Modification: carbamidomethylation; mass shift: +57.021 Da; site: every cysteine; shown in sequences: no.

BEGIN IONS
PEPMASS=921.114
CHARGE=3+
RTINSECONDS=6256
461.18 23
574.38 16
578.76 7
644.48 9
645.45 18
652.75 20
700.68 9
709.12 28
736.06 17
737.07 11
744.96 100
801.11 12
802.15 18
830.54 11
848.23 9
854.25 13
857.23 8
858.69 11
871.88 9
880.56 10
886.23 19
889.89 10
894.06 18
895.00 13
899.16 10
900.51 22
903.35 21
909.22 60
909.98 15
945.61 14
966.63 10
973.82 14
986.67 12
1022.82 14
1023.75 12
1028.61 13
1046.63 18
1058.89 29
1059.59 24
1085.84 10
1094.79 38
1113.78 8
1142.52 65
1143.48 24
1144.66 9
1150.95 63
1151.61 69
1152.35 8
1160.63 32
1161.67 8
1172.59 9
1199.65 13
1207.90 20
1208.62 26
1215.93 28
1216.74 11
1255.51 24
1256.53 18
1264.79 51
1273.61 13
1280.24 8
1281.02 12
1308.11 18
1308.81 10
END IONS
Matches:
* M(+15.99)IDHGMNNVEFIAINTDGQALNLSK - uncertain, 50%
* MIDHGM(+15.99)NNVEFIAINTDGQALNLSK - uncertain, 45%
Positional isomers that this scan does not fully resolve.
Fragment ions (first sequence): 461.18: y4 | 574.38: y5 | 645.45: y6 | 736.06: b13-H2O++ | 744.96: b13++ | 830.54: y8 | 858.69: b15++ or y16-H2O++ | 909.22: b16++ | 945.61: y9 | 966.63: b17++ | 1028.61: b9 or y10-H2O | 1046.63: y10 | 1094.79: b20++ | 1150.95: b21++ | 1160.63: y11 | 1161.67: y11 iso1 | 1264.79: b23++ | 1273.61: y12 | 1308.11: b24++ or y24++

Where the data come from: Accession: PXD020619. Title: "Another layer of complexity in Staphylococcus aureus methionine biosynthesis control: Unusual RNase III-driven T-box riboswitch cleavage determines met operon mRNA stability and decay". Biological source: Staphylococcus aureus subsp. aureus str. Newman. Conditions of this sample: strain: Newman; material: cells; medium: chemically defined medium without methionine; treatment: methionine addition after methionine deprivation; dose: 10 mM methionine; time: 60 min after methionine addition; method: Orbitrap Elite, label-free. Digestion: trypsin. Peptides were fragmented with CID. The fragment scans are low resolution (about ±0.5 m/z).